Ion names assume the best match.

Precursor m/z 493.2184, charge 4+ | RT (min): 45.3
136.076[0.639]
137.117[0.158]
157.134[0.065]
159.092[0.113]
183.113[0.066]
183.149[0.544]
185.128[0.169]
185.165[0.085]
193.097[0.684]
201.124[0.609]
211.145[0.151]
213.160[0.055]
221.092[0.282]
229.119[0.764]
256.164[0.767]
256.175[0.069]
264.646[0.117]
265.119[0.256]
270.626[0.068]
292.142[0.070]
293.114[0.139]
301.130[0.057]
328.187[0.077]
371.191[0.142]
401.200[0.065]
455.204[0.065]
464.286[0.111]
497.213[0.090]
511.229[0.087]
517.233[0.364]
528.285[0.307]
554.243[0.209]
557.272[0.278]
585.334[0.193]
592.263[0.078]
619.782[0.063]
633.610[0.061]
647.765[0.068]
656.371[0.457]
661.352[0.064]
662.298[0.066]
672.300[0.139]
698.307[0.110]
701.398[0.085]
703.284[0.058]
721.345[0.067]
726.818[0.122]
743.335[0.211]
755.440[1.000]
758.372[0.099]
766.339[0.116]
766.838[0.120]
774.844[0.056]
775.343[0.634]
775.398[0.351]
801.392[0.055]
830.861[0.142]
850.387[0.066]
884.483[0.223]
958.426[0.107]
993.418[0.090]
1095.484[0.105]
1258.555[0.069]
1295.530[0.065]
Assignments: 185.128: y1 +R(+10) | 256.164: y2 +A | 371.191: y3 +D | 557.272: y4 +W | 672.300: y5 +D | 743.335: y6 +A | 958.426: y8 +SQ | 1095.484: y9 +H | 1258.555: y10 +Y | 698.307: y11 2+ +H | 726.818: y12 2+ +G | 775.343: y13 2+ +P | 517.233: y13 3+ | 633.610: y16 3+ +GYE | 270.626: y4-NH3 2+ | 766.339: y13-H2O 2+ | 766.838: y13-NH3 2+ | 830.861: y14-H2O 2+ | 292.142: internal PGH | 455.204: internal PGHY | 592.263: internal PGHYH | 136.076: imm(Y) | 159.092: imm(W)
Leading candidate: AGYEPGHYHSQADWDAR(+10)
How sure: confident
Not ruled out: n/a
Theoretical neutral mass: 1968.8379 Da
Backbone bonds with an ion: 13 of 16
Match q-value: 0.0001
Observed mass: 1968.844 Da
Residues the ladder does not order: G2-E4, S10-Q11

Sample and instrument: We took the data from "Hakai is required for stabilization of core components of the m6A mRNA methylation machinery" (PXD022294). The analysed material came from Drosophila melanogaster. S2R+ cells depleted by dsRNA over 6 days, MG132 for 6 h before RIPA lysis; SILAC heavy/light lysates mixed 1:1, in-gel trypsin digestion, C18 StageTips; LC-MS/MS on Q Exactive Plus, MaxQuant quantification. Sample details: strain: S2R+; material: cells; silac mix: Hakai knockdown (heavy) vs lacZ control knockdown (light), forward. The enzyme used for digestion was trypsin. Recorded with HCD fragmentation (instrument: Q Exactive Plus).